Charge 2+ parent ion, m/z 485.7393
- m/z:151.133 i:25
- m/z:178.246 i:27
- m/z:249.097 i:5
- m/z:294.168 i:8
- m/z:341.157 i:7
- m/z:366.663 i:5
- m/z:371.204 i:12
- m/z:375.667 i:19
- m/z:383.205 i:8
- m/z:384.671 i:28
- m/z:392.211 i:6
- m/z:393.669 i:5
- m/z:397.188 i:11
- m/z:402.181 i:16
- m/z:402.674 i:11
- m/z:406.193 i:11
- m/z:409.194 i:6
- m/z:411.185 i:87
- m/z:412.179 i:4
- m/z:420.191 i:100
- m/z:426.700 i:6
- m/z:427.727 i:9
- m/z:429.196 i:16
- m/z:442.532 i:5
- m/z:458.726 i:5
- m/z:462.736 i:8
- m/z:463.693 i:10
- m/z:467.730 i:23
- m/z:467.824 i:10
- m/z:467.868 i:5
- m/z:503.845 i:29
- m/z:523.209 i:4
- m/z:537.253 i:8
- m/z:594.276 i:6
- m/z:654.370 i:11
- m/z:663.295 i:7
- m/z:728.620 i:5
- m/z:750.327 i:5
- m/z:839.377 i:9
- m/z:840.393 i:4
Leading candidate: HRDQGSSAL
Probability: 0.99
Modifications: none
Monoisotopic mass: 969.4628 Da
Precursor error: +1.3 ppm
Explained intensity: 49%
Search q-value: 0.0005
From protein: DNA-binding protein Ikaros (IKZF1, Q13422)
Position in protein: 96-104
Protein's organism: Homo sapiens
Measured neutral mass: 969.464 Da
Order not shown by the fragments: H1-R2
Peak assignments: 294.17 = b2; 341.16 = b6 2+; 375.67 = b7-H2O 2+; 384.67 = b7 2+; 409.19 = b3; 411.19 = b8-H2O 2+; 420.19 = b8 2+; 537.25 = b4; 594.28 = b5; 663.30 = b6-H2O; 750.33 = b7-H2O; 839.38 = b8

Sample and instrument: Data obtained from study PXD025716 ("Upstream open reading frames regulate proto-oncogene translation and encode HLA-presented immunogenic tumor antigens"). The biological source of the sample is Homo sapiens. Sample details: material: CD34-enriched hematopoietic progenitor cells from mobilized blood; clinical group: benign (no hematological malignancy); extract: HLA class I peptides (W6/32 immunoaffinity); method: nano-LC-MS/MS, Orbitrap Fusion Lumos, CID, positive. Sample preparation did not include digestion with a protease. Fragmentation mode: CID.